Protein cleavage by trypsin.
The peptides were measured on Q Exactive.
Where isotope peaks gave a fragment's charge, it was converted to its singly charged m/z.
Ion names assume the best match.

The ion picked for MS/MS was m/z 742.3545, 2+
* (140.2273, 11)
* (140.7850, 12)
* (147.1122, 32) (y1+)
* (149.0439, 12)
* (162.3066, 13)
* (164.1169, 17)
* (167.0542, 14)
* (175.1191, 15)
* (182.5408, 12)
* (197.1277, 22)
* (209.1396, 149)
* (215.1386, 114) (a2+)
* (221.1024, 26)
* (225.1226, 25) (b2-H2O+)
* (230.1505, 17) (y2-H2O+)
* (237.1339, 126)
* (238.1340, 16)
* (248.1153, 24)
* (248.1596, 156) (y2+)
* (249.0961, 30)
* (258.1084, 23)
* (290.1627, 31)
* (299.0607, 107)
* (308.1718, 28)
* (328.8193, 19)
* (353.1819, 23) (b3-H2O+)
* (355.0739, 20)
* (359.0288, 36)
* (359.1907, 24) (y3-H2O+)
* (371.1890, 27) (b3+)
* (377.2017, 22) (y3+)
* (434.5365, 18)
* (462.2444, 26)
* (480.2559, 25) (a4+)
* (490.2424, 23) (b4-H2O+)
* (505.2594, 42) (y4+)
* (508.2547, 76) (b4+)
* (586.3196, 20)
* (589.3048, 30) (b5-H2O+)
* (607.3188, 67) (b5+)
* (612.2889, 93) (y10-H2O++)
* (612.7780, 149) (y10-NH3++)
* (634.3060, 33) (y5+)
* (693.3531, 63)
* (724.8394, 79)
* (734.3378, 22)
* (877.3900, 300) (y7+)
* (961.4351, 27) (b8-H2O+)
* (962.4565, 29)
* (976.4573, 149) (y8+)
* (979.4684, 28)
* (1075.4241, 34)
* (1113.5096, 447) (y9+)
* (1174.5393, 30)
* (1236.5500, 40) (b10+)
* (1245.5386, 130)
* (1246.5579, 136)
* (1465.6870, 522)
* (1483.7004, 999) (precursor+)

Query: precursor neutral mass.
Using (m/z − 1.00728) × 2, the mass is 1482.694 Da.

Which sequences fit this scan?
EIQHVNEEQETK
How sure: 99%

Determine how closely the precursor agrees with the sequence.
Theory gives m/z 742.3548; the error is then -0.4 ppm.

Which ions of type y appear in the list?
y1, y2, y3, y4, y5, y7, y8 and y9.